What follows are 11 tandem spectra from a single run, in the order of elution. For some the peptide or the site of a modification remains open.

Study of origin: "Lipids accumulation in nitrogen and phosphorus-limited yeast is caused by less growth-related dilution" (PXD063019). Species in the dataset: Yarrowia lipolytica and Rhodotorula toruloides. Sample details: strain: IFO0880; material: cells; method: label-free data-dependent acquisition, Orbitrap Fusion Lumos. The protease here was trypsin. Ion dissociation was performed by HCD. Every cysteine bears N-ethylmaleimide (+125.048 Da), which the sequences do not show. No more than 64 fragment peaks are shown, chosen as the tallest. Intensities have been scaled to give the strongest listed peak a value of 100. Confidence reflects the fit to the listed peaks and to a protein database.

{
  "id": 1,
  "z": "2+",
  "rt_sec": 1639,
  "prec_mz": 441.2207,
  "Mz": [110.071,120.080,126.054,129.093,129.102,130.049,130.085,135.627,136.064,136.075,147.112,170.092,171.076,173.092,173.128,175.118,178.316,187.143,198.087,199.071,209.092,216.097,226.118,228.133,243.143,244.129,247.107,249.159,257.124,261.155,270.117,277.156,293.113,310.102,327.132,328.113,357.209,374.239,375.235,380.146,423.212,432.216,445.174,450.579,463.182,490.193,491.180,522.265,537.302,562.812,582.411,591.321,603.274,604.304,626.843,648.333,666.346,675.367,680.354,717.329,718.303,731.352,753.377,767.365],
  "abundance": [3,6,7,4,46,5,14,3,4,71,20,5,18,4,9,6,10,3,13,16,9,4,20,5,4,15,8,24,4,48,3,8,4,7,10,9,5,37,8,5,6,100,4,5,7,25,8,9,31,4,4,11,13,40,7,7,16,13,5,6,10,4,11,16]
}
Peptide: QSEYLNK
Conf.: 0.99
Alternative assignments: none found
Interpreted peaks:
y1-H2O	129.10
y1-NH3	130.09
immonium Y	136.08
y1	147.11
b2-H2O	198.09
b2-NH3	199.07
b2	216.10
internal-LN	228.13
y2-H2O	243.14
y2-NH3	244.13
internal-YL-CO	249.16
y2	261.16
internal-YL	277.16
internal-EY	293.11
b3-H2O	327.13
b3-NH3	328.11
y3-NH3	357.21
y3	374.24
internal-SEY	380.15
precursor-H2O 2+	432.22
b4-H2O	490.19
b4-NH3	491.18
y4	537.30
b5-H2O	603.27
y5-H2O	648.33
y5	666.35
b6-NH3	718.30
y6	753.38

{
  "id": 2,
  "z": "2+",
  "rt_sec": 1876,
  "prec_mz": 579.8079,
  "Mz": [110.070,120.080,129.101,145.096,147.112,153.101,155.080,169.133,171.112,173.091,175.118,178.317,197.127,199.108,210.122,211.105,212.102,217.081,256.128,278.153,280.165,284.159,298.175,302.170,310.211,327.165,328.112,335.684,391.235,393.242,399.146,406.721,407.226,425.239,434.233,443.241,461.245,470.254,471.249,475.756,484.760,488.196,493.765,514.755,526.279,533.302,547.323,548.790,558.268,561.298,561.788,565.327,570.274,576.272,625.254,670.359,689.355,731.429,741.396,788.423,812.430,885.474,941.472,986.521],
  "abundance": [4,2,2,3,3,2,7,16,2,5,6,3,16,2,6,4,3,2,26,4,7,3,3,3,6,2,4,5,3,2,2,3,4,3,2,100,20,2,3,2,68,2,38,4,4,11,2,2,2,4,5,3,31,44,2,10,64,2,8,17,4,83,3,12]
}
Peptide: ATTPVLN(deam)GTQR
Conf.: 0.99
Alternative assignments: none found
Interpreted peaks:
a2	145.10
b2-H2O	155.08
internal-PV-CO	169.13
internal-TP-CO	171.11
b2	173.09
y1	175.12
internal-PV	197.13
internal-TP	199.11
b3-H2O	256.13
internal-TPV-H2O	280.17
internal-TPV	298.18
internal-PVL	310.21
internal-PVLN(deam)	425.24
y8-H2O 2+	434.23
y8 2+	443.24
y4	461.25
b5	470.25
y9-H2O 2+	484.76
y9 2+	493.77
b6-H2O	565.33
y5	576.27
y6	689.36
y7	788.42
y8	885.47
y9	986.52

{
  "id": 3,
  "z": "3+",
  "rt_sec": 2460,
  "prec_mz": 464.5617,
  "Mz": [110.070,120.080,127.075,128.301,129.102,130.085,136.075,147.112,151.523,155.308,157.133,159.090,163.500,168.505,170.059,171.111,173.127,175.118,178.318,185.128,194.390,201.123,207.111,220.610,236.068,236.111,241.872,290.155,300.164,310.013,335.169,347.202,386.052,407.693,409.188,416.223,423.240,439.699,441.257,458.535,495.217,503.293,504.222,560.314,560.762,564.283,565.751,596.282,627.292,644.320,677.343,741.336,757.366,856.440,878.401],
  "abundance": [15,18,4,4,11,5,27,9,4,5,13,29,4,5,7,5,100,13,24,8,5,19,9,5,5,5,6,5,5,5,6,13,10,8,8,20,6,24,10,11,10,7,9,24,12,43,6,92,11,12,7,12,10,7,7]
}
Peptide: SLALEHNFASM(ox)R
Conf.: 0.99
Alternative assignments: none found
Interpreted peaks:
immonium H	110.07
immonium F	120.08
internal-LA-CO	157.13
a2	173.13
y1	175.12
internal-LA	185.13
b2	201.12
y3	409.19
y4-CH4SO	416.22
y7 2+	439.70
y8-H2O 2+	495.22
y8 2+	504.22
y9 2+	560.76
y10-CH4SO 2+	564.28
y10 2+	596.28
y5	627.29
y11-NH3 2+	644.32
y6	741.34
y7	878.40

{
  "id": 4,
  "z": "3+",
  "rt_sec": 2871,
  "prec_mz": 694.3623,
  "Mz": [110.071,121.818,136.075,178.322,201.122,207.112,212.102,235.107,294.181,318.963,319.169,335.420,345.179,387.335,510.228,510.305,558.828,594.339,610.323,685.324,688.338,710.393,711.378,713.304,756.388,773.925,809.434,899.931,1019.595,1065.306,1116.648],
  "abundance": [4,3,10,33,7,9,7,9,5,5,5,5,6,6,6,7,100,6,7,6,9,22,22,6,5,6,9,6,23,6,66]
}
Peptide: YATQASNSAAPPVQLHGLAGK
Conf.: 0.90
Alternative assignments: none found
Interpreted peaks:
immonium H	110.07
immonium Y	136.08
a2	207.11
b2	235.11
internal-PPV	294.18
y10 2+	510.31
y11 2+	558.83
y12 2+	594.34
y16 2+	773.93
y17 2+	809.43
y10	1019.60
y11	1116.65

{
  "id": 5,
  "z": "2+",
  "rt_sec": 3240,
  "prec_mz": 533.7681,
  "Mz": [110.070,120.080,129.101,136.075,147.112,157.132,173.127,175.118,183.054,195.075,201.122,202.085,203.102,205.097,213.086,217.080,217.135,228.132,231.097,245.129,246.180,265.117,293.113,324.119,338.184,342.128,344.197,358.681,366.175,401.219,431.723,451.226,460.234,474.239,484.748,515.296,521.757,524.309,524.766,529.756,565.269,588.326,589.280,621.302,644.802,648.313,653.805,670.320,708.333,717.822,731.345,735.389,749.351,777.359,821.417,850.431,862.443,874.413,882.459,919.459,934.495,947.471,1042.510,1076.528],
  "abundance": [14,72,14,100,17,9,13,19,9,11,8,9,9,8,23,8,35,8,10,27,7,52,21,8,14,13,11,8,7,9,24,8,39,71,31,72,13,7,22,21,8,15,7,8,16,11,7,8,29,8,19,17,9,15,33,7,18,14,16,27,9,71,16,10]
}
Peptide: FGLTT(-h2o)ENFR
Conf.: 0.80
Alternative assignments: FGLT(-h2o)TENFR (0.10)
Interpreted peaks, taking the likeliest candidate:
immonium F	120.08
y1	175.12
b2	205.10
y6-H2O 2+	366.18
b4-H2O	401.22
y7 2+	431.72
y8-H2O 2+	451.23
y8 2+	460.23
precursor-H2O 2+	524.77
y4	565.27
y5	648.31
y6-H2O	731.35
y6	749.35
y7	862.44
b8-H2O	874.41
y8	919.46

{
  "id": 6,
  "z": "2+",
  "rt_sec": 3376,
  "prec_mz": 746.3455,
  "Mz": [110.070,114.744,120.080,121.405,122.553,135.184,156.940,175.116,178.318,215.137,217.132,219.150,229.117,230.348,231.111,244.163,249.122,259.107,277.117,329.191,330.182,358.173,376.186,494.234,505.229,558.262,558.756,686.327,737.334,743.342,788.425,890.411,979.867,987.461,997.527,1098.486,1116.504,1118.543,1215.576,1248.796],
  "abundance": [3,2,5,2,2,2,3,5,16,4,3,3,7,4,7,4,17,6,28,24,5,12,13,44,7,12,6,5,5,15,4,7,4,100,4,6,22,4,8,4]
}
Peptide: EFVEPFGQGGN(deam)GPR
Conf.: 0.95
Alternative assignments: none found
Interpreted peaks:
immonium F	120.08
y1	175.12
internal-VE	229.12
a2	249.12
b2-H2O	259.11
b2	277.12
y3	329.19
b3-H2O	358.17
b3	376.19
y10 2+	494.23
b4	505.23
y6	558.26
y11 2+	558.76
y7	686.33
precursor-H2O 2+	737.33
y8	743.34
y9	890.41
y10	987.46
y11-H2O	1098.49
y11	1116.50
y12	1215.58

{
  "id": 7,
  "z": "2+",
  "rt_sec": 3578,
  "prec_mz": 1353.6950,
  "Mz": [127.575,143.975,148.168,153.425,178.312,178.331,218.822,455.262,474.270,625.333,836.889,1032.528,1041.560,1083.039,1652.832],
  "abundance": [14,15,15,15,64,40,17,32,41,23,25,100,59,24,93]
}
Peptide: ALQAASTPGVSAPGSNAGGAPTLGQAPVMK
Conf.: 0.60
Alternative assignments: none found
Interpreted peaks:
b5	455.26
y4	474.27
b7-H2O	625.33
y23 2+	1032.53
y10	1041.56
y24 2+	1083.04
y18	1652.83

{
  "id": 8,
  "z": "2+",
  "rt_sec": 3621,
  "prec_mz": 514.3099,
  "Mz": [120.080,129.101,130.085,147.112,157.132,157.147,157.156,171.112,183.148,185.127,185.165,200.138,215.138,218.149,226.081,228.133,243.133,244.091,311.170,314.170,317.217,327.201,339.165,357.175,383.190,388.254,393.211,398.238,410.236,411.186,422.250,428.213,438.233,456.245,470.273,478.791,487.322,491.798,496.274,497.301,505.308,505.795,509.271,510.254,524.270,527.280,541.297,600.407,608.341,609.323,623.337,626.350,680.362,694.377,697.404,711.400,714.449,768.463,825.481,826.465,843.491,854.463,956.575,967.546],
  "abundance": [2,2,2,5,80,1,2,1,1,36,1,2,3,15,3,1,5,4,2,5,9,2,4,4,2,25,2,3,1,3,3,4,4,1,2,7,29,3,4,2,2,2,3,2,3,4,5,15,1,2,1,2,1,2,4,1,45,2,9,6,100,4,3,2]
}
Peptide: ALENLVAVAK
Conf.: 0.99
Alternative assignments: none found
Interpreted peaks:
y1-H2O	129.10
y1-NH3	130.09
y1	147.11
a2	157.13
internal-VA	171.11
b2	185.13
y2-H2O	200.14
internal-LE-CO	215.14
y2	218.15
internal-EN-H2O	226.08
internal-NL	228.13
internal-LE	243.13
internal-EN	244.09
b3	314.17
y3	317.22
internal-NLV	327.20
internal-LEN-H2O	339.17
internal-LEN	357.18
y4	388.25
internal-NLVA	398.24
b4-NH3	411.19
y8 2+	422.25
b4	428.21
internal-ENLV	456.25
y9-NH3 2+	470.27
y9 2+	478.79
y5	487.32
precursor-H2O 2+	505.31
precursor-NH3 2+	505.80
b5-NH3	524.27
b5	541.30
y6	600.41
b6-NH3	623.34
b7-NH3	694.38
b7	711.40
y7	714.45
y8-H2O	825.48
y8-NH3	826.47
y8	843.49
y9	956.58

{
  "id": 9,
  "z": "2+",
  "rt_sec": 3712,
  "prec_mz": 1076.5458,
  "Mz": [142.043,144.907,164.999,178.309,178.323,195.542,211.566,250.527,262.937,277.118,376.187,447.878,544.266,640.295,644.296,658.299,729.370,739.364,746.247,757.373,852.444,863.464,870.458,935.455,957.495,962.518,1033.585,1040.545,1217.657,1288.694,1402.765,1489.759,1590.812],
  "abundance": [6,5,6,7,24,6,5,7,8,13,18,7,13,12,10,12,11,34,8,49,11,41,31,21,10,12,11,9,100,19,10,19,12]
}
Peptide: FEVVSTSNAPSAVGPYSQAIK
Conf.: 0.90
Alternative assignments: none found
Interpreted peaks:
b2	277.12
b3	376.19
y8	863.46
b9	935.46
y9	962.52
y10	1033.59
y12	1217.66
y13	1288.69
y15	1489.76
y16	1590.81

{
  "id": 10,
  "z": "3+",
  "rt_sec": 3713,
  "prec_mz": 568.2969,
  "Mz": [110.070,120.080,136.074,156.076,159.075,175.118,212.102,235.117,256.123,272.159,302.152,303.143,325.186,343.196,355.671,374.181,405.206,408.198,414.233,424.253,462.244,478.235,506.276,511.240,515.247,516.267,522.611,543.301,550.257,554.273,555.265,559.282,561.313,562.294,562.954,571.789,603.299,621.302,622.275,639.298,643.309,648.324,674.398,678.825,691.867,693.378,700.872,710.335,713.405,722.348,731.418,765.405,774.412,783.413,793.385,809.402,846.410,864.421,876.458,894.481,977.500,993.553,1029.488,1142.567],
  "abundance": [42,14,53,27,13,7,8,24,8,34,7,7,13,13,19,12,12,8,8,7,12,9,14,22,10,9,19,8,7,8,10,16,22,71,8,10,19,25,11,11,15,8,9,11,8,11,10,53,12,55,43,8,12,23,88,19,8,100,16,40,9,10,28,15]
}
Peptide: HPNLVIGYVAQHAFH
Conf.: 0.99
Alternative assignments: none found
Interpreted peaks:
immonium H	110.07
immonium F	120.08
immonium Y	136.07
y1	156.08
internal-PN	212.10
b2	235.12
y4 2+	256.12
y2	303.14
internal-PNL	325.19
y6 2+	355.67
y3	374.18
y7 2+	405.21
internal-AQHA	408.20
internal-PNLV	424.25
b4	462.24
y4	511.24
y9 2+	515.25
y14 3+	522.61
b5-H2O	543.30
b5	561.31
precursor-H2O 3+	562.29
y10 2+	571.79
y5-NH3	622.28
y5	639.30
b6	674.40
b13-H2O 2+	691.87
b13 2+	700.87
y6	710.34
b7-H2O	713.41
b7	731.42
b14-H2O 2+	765.41
b14 2+	774.41
y14 2+	783.41
y7	809.40
b8	894.48
b9	993.55
y9	1029.49
y10	1142.57

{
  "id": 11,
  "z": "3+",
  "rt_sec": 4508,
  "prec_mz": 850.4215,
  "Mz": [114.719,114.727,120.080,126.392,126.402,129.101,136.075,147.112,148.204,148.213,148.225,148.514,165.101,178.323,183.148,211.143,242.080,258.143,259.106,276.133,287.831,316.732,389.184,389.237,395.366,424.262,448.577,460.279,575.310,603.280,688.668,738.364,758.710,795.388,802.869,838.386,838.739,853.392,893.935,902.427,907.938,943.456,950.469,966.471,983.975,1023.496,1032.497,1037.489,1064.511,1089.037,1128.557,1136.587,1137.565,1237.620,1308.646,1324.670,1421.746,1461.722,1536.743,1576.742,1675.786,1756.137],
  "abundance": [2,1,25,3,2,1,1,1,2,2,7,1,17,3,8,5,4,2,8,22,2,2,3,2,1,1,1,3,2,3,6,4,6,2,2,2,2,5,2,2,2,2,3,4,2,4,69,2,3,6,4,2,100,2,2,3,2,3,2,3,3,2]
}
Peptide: FQPLPYQVDHSTGIIDYDALEK
Conf.: 0.99
Alternative assignments: none found
Interpreted peaks:
immonium F	120.08
y1-H2O	129.10
immonium Y	136.08
y1	147.11
internal-PL-CO	183.15
internal-PL	211.14
y2-H2O	258.14
b2-NH3	259.11
b2	276.13
y3	389.24
y4	460.28
y5	575.31
internal-PYQVD	603.28
y6	738.36
y20 3+	758.71
y7	853.39
y16-NH3 2+	893.94
y16 2+	902.43
y8	966.47
y17 2+	983.98
y18-H2O 2+	1023.50
y18 2+	1032.50
y19 2+	1089.04
b20-H2O 2+	1128.56
y10	1136.59
b20 2+	1137.57
y11	1237.62
y12	1324.67
y13	1461.72
y14	1576.74
y15	1675.79